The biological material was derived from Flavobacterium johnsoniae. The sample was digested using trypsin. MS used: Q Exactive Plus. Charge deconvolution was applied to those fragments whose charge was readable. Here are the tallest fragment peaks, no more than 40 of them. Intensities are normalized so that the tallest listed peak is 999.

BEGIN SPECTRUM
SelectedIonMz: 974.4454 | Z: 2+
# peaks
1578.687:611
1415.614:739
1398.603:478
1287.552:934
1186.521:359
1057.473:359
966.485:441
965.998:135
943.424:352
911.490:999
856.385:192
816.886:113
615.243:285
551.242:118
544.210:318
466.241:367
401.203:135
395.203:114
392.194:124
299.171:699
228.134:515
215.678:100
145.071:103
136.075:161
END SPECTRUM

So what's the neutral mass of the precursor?
That works out to 1946.876 Da: (m/z − 1.00728) × 2.

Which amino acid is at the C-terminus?
The residue is arginine (R).

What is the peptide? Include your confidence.
1. INAAYQTENSFQDAGYR, 99%

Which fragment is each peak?
y3 +GYR (395.203) | y4 +A (466.241) | y7 +FQD (856.385) | y8 +S (943.424) | y9 +N (1057.473) | y10 +E (1186.521) | y11 +T (1287.552) | y12 +Q (1415.614) | y13 +Y (1578.687) | b2 +IN (228.134) | b3 +A (299.171) | y12-NH3 (1398.603) | immonium Y (136.075)

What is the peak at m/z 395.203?
m/z 395.203 is identified as y3, representing the last 3 residues (GYR), charge 1+.